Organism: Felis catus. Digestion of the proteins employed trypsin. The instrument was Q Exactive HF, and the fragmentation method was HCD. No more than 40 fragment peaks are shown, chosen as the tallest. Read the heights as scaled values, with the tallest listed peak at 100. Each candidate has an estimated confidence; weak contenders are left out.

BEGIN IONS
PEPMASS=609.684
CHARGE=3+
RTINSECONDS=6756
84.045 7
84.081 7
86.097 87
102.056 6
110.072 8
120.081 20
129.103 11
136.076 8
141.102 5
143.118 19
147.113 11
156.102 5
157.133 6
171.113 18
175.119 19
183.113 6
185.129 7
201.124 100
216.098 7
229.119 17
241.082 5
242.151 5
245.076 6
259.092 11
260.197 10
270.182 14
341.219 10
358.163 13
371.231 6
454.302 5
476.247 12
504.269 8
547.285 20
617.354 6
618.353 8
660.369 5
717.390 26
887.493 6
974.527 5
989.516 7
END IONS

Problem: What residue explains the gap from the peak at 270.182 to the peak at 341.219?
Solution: The residue matching the gap of 71.037 is alanine (A), residue mass 71.037.

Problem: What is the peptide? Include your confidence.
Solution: GLVALITGGASGLGLATAER - 99%

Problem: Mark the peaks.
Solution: 175.119 y1, 476.247 y4, 547.285 y5, 660.369 y6, 717.390 y7, 887.493 y9, 974.527 y10, 171.113 b2, 270.182 b3, 341.219 b4, 454.302 b5, 143.118 a2, 157.133 int(AL-28), 185.129 int(AL), 216.098 int(TGG), 242.151 int(GLA), 84.045 immonium E-18, 86.097 immonium L/I, 102.056 immonium E

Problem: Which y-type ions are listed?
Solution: y1, y4, y5, y6, y7, y9 and y10.